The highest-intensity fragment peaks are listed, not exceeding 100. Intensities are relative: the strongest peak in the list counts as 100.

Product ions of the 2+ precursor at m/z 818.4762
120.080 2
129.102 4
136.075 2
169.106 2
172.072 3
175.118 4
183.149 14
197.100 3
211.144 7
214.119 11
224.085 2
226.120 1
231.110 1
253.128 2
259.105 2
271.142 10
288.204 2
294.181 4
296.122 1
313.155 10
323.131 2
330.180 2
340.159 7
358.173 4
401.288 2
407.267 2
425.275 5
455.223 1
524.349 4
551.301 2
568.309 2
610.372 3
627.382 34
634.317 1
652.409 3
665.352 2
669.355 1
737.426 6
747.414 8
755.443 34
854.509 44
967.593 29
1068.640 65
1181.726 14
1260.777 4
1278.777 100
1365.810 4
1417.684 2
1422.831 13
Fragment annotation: y1 (175.118), y2 (288.204), y3 (401.288), y5 (627.382), y6 (755.443), y7 (854.509), y8 (967.593), y9 (1068.640), y10 (1181.726), y11 (1278.777), y12 (1365.810), y13 (1422.831), b2 (214.119), b3 (271.142), b4 (358.173), b5 (455.223), b6 (568.309), b7 (669.355), y6-H2O (737.426), y11-H2O (1260.777), b3-H2O (253.128), b4-H2O (340.159), a4 (330.180), int. NG (172.072), int. PI-CO (183.149), int. PI (211.144), int. QP (226.120), int. NGS (259.105), int. PITL (425.275)
Suggested sequence: VNGSPITLVQPEILR - 0.99
Formula: C73H126N20O22
Calculated monoisotopic mass: 1634.9356 Da
Error: +1.4 ppm
Backbone bonds with an ion: 12 of 14
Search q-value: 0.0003
Precursor neutral mass: 1634.938 Da
Order not shown by the fragments: V1-N2, P11-E12

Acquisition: The digestion used trypsin.